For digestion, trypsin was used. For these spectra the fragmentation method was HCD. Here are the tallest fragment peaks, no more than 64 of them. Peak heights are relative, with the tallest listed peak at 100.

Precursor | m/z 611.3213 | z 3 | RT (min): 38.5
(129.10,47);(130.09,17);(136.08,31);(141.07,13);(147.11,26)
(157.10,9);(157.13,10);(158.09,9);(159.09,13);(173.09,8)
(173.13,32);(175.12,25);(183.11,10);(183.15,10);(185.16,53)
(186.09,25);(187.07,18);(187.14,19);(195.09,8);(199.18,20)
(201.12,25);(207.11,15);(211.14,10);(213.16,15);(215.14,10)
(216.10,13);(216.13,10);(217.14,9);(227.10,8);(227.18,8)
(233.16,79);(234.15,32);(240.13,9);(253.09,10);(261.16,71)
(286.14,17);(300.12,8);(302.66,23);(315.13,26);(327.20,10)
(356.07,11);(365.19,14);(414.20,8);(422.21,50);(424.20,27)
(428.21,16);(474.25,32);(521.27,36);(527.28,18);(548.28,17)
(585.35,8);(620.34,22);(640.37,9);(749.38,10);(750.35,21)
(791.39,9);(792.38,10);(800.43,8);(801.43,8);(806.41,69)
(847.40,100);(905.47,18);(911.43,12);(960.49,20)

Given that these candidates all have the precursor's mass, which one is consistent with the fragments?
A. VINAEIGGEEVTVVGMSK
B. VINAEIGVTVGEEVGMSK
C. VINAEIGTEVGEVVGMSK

C.

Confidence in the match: 0.99
Marked peaks: 129.10 -> y1-H2O, 130.09 -> y1-NH3, 147.11 -> y1, 185.16 -> a2, 213.16 -> b2, 216.13 -> y2-H2O, 234.15 -> y2, 286.14 -> internal EVG, 315.13 -> internal NAE, 327.20 -> b3, 365.19 -> y3, 422.21 -> y4, 428.21 -> internal INAE, 521.27 -> y5, 527.28 -> b5, 620.34 -> y6, 640.37 -> b6, 749.38 -> y7, 806.41 -> y8, 905.47 -> y9